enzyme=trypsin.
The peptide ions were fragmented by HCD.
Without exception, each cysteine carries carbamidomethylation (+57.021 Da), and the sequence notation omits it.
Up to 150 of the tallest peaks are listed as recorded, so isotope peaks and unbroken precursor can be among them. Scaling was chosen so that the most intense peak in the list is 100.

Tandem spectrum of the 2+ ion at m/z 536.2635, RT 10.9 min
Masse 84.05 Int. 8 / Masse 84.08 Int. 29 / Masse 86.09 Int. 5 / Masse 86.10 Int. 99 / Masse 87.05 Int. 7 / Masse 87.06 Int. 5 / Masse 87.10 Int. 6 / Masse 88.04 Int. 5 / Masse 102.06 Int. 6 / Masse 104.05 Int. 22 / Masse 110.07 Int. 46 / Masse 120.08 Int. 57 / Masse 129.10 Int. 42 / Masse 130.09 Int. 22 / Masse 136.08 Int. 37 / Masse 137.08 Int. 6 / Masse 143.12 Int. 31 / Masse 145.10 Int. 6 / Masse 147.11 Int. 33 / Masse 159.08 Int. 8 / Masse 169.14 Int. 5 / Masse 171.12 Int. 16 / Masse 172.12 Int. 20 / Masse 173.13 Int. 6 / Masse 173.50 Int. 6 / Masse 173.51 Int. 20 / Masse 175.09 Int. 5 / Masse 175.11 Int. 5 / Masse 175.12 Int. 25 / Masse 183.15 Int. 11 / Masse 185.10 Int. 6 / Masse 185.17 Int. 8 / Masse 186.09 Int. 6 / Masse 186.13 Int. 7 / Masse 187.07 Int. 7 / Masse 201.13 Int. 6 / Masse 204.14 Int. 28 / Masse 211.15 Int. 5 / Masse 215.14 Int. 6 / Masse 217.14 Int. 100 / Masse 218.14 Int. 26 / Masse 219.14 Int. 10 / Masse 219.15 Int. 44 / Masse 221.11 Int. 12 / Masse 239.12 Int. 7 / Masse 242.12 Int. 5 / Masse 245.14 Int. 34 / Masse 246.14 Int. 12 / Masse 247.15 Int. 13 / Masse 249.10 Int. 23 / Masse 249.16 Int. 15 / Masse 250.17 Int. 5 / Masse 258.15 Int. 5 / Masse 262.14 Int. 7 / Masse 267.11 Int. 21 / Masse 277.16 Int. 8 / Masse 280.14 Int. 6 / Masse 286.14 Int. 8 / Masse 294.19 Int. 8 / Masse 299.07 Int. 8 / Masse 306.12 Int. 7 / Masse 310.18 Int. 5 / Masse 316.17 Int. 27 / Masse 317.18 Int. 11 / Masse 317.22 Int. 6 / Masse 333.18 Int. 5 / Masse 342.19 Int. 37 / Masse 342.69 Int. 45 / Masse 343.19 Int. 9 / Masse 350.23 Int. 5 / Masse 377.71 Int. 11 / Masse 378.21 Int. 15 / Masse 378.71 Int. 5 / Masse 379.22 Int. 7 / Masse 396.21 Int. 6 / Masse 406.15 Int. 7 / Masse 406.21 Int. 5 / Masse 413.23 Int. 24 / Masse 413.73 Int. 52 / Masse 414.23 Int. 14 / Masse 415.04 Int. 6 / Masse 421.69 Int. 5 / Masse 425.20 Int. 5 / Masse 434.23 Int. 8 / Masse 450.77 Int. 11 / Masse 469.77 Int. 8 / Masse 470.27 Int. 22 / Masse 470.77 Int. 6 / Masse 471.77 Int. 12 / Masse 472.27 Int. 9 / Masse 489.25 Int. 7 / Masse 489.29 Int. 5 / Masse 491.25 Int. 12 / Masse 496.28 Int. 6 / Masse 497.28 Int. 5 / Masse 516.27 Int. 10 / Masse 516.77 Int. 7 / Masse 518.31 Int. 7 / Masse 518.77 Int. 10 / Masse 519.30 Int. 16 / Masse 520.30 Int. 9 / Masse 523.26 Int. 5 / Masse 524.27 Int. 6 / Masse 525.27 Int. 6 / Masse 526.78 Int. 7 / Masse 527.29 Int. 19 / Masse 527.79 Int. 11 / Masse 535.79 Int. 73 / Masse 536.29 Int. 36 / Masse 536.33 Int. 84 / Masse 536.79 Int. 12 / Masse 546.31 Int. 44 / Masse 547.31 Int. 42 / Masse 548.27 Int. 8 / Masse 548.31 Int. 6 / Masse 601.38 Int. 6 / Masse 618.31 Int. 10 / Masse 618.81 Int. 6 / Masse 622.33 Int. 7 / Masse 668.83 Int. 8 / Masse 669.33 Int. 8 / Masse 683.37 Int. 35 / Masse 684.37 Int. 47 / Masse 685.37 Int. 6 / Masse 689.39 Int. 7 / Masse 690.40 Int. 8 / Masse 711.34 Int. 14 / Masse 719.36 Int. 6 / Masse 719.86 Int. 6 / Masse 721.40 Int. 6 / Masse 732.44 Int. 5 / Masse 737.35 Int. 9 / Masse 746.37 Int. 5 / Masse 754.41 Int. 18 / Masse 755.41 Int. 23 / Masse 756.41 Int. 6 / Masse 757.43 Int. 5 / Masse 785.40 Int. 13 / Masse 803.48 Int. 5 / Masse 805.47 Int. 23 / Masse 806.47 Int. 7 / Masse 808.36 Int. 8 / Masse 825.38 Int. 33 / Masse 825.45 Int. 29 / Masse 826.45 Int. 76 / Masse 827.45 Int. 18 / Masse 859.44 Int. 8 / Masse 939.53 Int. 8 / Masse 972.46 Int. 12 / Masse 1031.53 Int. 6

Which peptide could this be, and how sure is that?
{"VFNYNTGEK": 0.95}

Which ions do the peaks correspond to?
147.11 is y(1) | 333.18 is y(3) | 434.23 is y(4) | 548.27 is y(5) | 711.34 is y(6) | 825.38 is y(7) | 972.46 is y(8) | 247.15 is b(2) | 129.10 is y(1)-H2O | 130.09 is y(1)-NH3 | 258.15 is y(2)-H2O | 808.36 is y(7)-NH3 | 219.15 is a(2) | 84.05 is imm(E-H2O) | 84.08 is imm(K-NH3) | 87.06 is imm(N) | 102.06 is imm(E) | 120.08 is imm(F) | 136.08 is imm(Y) | 137.08 is imm(Y) isotope

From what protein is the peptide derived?
Coatomer subunit beta' (SEC27, P41811), residues 81 to 89.

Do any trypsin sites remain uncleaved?
Zero.

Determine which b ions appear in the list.
b2.

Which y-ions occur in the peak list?
y1, y3, y4, y5, y6, y7 and y8.